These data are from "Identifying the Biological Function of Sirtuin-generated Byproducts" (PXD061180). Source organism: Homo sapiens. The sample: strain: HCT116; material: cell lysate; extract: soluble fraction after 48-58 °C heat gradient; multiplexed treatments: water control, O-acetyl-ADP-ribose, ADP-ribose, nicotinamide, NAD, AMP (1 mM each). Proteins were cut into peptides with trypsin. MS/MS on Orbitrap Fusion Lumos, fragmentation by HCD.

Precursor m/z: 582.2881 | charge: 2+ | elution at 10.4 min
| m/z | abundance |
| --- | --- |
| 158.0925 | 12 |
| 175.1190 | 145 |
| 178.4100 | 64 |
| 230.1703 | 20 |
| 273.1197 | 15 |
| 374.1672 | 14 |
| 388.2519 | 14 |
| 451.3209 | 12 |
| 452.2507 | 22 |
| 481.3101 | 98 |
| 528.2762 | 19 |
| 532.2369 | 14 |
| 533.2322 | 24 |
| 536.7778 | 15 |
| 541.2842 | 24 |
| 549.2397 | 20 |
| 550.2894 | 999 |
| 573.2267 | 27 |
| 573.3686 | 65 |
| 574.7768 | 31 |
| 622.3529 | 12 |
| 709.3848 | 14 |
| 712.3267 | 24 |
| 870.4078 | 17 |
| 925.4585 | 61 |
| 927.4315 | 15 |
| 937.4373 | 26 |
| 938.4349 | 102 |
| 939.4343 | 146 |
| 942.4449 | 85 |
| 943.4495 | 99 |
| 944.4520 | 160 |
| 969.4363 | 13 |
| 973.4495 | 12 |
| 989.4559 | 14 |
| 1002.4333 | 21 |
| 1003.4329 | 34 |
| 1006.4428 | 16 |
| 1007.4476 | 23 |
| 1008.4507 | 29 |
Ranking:
#1 (+304.21)-M(+15.99)FSSTDR: 0.90
Mods: a TMTpro tag on the N-terminus and oxidation on M1; Monoisotopic mass: 1162.5613 Da; Explained intensity: 52%; Cleavages seen: 2 of 6; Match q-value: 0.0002; Organism: Homo sapiens; Neutral mass: 1162.562 Da
Ions assigned:
175.1190  y1
712.3267  y6
452.2507  b1
989.4559  b6
158.0925  y1-NH3
273.1197  y2-NH3
374.1672  y3-NH3
622.3529  b3-CH4SO
709.3848  b4-CH4SO
925.4585  b6-CH4SO
550.2894  prec-CH4SO++